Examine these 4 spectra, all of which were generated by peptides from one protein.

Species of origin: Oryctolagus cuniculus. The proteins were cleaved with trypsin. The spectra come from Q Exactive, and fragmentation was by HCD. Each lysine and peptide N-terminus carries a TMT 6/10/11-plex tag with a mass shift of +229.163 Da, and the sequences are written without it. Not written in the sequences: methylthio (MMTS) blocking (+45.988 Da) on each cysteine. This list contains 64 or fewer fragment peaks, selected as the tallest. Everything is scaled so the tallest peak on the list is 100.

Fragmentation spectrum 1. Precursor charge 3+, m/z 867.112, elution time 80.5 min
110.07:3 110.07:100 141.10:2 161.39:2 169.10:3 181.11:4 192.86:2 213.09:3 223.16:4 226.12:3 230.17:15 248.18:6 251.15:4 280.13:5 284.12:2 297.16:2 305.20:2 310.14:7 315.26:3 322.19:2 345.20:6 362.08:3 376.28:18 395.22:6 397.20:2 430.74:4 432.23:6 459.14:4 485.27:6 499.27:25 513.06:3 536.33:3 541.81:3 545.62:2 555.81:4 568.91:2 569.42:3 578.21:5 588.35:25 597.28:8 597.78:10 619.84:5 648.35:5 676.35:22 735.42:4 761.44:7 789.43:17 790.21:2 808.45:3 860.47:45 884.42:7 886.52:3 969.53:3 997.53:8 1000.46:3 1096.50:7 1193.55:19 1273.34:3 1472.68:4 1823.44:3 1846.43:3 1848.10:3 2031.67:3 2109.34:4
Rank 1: DSPFIAHIQPAPPDCFPDK
Confidence in the match: almost certain, 99%
Alternatives: n/a
Peak assignments:
110.07 3 ?
110.07 100 imm. H
141.10 2 int PA-CO
161.39 2 ?
169.10 3 int PA
181.11 4 ?
192.86 2 ?
213.09 3 int PD
223.16 4 int HI-CO
226.12 3 int QP
230.17 15 whole tag
248.18 6 ?
251.15 4 int HI
280.13 5 ?
284.12 2 ?
297.16 2 int QPA
305.20 2 ?
310.14 7 int PPD
315.26 3 ?
322.19 2 int IAH
345.20 6 b1
362.08 3 int PDC
376.28 18 y1
395.22 6 ?
397.20 2 ?
430.74 4 ?
432.23 6 b2
459.14 4 int PPDC
485.27 6 ?
499.27 25 b7++
513.06 3 ?
536.33 3 ?
541.81 3 ?
545.62 2 ?
555.81 4 b8++
568.91 2 ?
569.42 3 ?
578.21 5 ?
588.35 25 y3
597.28 8 y8++
597.78 10 y8++ iso1
619.84 5 b9++
648.35 5 a4
676.35 22 b4
735.42 4 y4
761.44 7 a5
789.43 17 b5
790.21 2 ?
808.45 3 ?
860.47 45 b6
884.42 7 y5
886.52 3 ?
969.53 3 a7
997.53 8 b7
1000.46 3 ?
1096.50 7 y7
1193.55 19 y8
1273.34 3 ?
1472.68 4 y11-NH3
1823.44 3 ?
1846.43 3 ?
1848.10 3 ?
2031.67 3 ?
2109.34 4 ?

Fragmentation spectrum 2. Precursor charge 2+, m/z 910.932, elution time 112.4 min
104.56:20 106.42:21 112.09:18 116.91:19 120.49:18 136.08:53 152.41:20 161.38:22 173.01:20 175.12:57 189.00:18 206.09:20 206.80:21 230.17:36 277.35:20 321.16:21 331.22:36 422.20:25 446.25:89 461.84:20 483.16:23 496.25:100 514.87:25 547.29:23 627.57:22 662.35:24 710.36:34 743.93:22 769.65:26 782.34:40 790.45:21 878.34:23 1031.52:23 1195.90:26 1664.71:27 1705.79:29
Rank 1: TDTYLTDNGDGTYR
Confidence in the match: almost certain, 99%
Alternatives: n/a
Peak assignments:
104.56 20 ?
106.42 21 ?
112.09 18 imm. R-NH3
116.91 19 ?
120.49 18 ?
136.08 53 imm. Y
152.41 20 ?
161.38 22 ?
173.01 20 ?
175.12 57 y1
189.00 18 ?
206.09 20 ?
206.80 21 ?
230.17 36 whole tag
277.35 20 ?
321.16 21 y2-NH3
331.22 36 b1
422.20 25 y3-NH3
446.25 89 b2
461.84 20 ?
483.16 23 ?
496.25 100 y4
514.87 25 ?
547.29 23 b3
627.57 22 ?
662.35 24 ?
710.36 34 b4
743.93 22 ?
769.65 26 ?
782.34 40 y7
790.45 21 ?
878.34 23 ?
1031.52 23 ?
1195.90 26 ?
1664.71 27 ?
1705.79 29 ?

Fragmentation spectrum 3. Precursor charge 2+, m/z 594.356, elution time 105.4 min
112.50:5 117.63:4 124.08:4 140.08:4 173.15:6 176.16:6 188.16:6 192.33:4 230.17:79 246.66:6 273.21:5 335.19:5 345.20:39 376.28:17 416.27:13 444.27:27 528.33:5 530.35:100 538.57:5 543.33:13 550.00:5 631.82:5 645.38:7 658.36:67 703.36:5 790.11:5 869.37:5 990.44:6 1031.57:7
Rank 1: DVVDPGK
Confidence in the match: almost certain, 98%
Alternatives: n/a
Peak assignments:
112.50 5 ?
117.63 4 ?
124.08 4 ?
140.08 4 ?
173.15 6 ?
176.16 6 ?
188.16 6 ?
192.33 4 ?
230.17 79 whole tag
246.66 6 ?
273.21 5 ?
335.19 5 ?
345.20 39 b1
376.28 17 y1
416.27 13 a2
444.27 27 b2
528.33 5 ?
530.35 100 y3
538.57 5 ?
543.33 13 b3
550.00 5 ?
631.82 5 ?
645.38 7 y4
658.36 67 b4
703.36 5 ?
790.11 5 ?
869.37 5 ?
990.44 6 ?
1031.57 7 ?

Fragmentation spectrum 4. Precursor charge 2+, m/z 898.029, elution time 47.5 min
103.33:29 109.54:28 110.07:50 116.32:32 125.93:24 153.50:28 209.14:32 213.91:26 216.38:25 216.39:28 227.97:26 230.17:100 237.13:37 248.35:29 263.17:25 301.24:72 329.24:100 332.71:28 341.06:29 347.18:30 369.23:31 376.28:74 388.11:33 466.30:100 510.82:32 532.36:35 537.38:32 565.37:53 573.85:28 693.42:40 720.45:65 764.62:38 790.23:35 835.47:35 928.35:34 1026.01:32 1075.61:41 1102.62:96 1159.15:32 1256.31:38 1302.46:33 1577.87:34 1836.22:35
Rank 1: VHVQPAVDTSGVK
Confidence in the match: almost certain, 99%
Alternatives: n/a
Peak assignments:
103.33 29 ?
109.54 28 ?
110.07 50 imm. H
116.32 32 ?
125.93 24 ?
153.50 28 ?
209.14 32 int HV-CO
213.91 26 ?
216.38 25 ?
216.39 28 ?
227.97 26 ?
230.17 100 whole tag
237.13 37 int HV
248.35 29 ?
263.17 25 ?
301.24 72 a1
329.24 100 b1
332.71 28 ?
341.06 29 ?
347.18 30 ?
369.23 31 ?
376.28 74 y1
388.11 33 ?
466.30 100 b2
510.82 32 ?
532.36 35 y3
537.38 32 ?
565.37 53 b3
573.85 28 ?
693.42 40 b4
720.45 65 y5
764.62 38 ?
790.23 35 ?
835.47 35 y6
928.35 34 ?
1026.01 32 ?
1075.61 41 b8
1102.62 96 y9
1159.15 32 ?
1256.31 38 ?
1302.46 33 ?
1577.87 34 ?
1836.22 35 ?

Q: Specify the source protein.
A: Filamin C (FLNC, A0A5F9DNN5).